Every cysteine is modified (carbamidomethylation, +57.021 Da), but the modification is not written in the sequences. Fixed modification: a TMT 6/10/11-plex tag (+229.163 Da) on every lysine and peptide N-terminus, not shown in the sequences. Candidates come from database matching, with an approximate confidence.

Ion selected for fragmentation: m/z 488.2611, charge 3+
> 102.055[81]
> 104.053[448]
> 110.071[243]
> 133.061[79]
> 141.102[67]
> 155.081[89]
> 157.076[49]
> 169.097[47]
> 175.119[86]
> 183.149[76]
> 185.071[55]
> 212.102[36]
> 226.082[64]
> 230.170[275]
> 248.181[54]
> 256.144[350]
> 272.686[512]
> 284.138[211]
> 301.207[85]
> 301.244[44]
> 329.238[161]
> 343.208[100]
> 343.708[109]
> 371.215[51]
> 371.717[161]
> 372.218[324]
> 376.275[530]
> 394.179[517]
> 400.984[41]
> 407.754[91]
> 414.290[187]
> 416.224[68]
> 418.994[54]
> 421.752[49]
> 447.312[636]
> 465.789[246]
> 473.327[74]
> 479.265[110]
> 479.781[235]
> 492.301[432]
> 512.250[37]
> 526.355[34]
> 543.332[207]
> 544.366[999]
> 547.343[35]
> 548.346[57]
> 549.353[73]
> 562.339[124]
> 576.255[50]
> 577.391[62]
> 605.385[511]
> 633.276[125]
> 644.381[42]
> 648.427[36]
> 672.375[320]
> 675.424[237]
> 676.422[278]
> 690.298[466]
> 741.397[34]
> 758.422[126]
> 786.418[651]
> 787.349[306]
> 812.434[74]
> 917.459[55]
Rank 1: VYLAPGGCSGPR
Est. probability: 99%
Modified residues: only the fixed ones
Formula: C61[13C]4H104N17[15N]O18S
Calculated mass: 1461.7601 Da
Precursor error: +0.9 ppm
Matched intensity: 29%
Bonds covered: 9 of 11
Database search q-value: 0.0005
From protein: Core domain-containing protein (DQK91_06580, A0A6P1ZJ93)
Protein positions: 26-37
Protein's organism: Oceanidesulfovibrio marinus
Observed mass: 1461.761 Da
Peak identities: 175.12 (y1) | 212.10 (PGG internal) | 230.17 (cleaved tag) | 301.24 (a1) | 329.24 (b1) | 394.18 (y8^2+) | 416.22 (y4) | 492.30 (b2) | 576.26 (y5) | 577.39 (a3) | 605.39 (b3) | 633.28 (y6) | 648.43 (a4) | 676.42 (b4) | 690.30 (y7) | 787.35 (y8)
Probable second peptide in the scan: ALEENMPAK [z=3] - 376.28 (y1) | 414.29 (b2) | 447.31 (y2) | 543.33 (b3) | 544.37 (y3) | 672.38 (b4) | 786.42 (b5) | 917.46 (b6)

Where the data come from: Species sampled: Oceanidesulfovibrio marinus. Experimental condition: run type: fraction series; strain: CS1; material: cells. Proteolysis: trypsin. Fragmentation was carried out by HCD, with Q Exactive Plus as the instrument.